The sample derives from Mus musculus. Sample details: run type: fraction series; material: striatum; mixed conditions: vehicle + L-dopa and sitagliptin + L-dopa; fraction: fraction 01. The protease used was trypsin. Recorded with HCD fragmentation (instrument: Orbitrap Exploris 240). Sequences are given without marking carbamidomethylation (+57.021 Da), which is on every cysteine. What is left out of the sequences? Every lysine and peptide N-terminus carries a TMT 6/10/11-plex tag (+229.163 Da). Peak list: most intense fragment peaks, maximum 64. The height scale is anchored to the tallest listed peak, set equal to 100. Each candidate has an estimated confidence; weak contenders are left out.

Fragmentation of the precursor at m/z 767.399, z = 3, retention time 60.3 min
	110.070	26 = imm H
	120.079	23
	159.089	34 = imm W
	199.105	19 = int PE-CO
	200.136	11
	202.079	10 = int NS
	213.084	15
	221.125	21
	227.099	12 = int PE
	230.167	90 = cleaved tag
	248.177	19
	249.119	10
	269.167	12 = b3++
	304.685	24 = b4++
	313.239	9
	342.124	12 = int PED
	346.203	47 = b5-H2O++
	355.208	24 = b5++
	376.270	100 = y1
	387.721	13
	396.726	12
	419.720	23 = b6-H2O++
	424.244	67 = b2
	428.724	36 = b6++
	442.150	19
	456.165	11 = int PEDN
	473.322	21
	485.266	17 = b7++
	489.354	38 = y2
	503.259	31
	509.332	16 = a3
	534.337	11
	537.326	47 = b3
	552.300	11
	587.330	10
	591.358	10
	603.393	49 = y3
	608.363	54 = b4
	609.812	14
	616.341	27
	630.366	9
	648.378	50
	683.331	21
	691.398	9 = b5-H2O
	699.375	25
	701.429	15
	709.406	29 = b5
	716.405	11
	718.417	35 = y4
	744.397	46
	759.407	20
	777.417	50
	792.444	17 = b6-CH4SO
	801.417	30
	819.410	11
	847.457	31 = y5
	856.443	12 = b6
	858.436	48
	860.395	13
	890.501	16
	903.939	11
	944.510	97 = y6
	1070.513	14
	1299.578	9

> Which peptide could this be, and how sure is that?
  GHIATM(+15.99)LNSWPEDNIK (confidence 99%)

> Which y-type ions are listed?
y1, y2, y3, y4, y5 and y6.

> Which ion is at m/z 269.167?
m/z 269.167 corresponds to b3++, i.e. the first 3 residues (GHI), charge 2+.

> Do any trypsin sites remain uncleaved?
None were missed.

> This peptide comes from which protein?
NADP-dependent malic enzyme, mitochondrial (Me3, Q8BMF3), residues 166 to 181.